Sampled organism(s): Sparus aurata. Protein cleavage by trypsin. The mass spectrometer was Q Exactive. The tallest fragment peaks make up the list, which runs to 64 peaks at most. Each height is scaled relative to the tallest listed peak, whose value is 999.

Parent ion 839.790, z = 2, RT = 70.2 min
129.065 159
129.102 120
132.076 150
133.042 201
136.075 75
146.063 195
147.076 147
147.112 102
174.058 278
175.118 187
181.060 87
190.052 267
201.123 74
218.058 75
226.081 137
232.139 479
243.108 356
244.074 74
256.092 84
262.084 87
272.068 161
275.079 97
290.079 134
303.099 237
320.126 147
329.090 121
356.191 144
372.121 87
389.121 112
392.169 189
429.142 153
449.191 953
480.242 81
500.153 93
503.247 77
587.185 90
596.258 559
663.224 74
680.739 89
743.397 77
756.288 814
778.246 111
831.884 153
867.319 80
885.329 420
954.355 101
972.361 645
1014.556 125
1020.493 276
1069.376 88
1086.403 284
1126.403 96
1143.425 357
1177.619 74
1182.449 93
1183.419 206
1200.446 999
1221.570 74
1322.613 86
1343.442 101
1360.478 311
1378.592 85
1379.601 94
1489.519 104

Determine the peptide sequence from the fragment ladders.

The precursor ion at m/z 839.790 carries charge 2+, so its neutral mass is 1677.565 Da.

y ladder, starting at 19.018 for water plus a proton, read from the C-terminus:
y1 175.118: +156.100 = R
y2 232.139: +57.021 = G
y3 392.169: +160.030 = C(+57.02)
y4 449.191: +57.022 = G
y5 596.258: +147.067 = F
y6 756.288: +160.030 = C(+57.02)
y7 885.329: +129.041 = E
y8 972.361: +87.032 = S
y9 1086.403: +114.042 = N
y10 1143.425: +57.022 = G
y11 1200.446: +57.021 = G
y12 1360.478: +160.032 = C(+57.02)
y13 1489.519: +129.041 = E
Spacing between the final y ion and MH+: 189.05 = M(+15.99) with the terminal +42.01

It matches (+42.01)-M(+15.99)EC(+57.02)GGNSEC(+57.02)FGC(+57.02)GR, which is 1677.564 Da by calculation.

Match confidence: 99%
Labelled peaks:
| m/z | ion |
|---|---|
| 133.042 | immonium C(cam) |
| 175.118 | y1 |
| 190.052 | b1 |
| 218.058 | int C(+57.02)G |
| 232.139 | y2 |
| 262.084 | int EC(+57.02)-CO |
| 272.068 | int EC(+57.02)-H2O |
| 275.079 | int C(+57.02)GG |
| 290.079 | int EC(+57.02) |
| 389.121 | int C(+57.02)GGN |
| 392.169 | y3 |
| 449.191 | y4 |
| 596.258 | y5 |
| 680.739 | y12^2 |
| 756.288 | y6 |
| 867.319 | y7-H2O |
| 885.329 | y7 |
| 954.355 | y8-H2O |
| 972.361 | y8 |
| 1069.376 | y9-NH3 |
| 1086.403 | y9 |
| 1126.403 | y10-NH3 |
| 1143.425 | y10 |
| 1183.419 | y11-NH3 |
| 1200.446 | y11 |
| 1343.442 | y12-NH3 |
| 1360.478 | y12 |
| 1489.519 | y13 |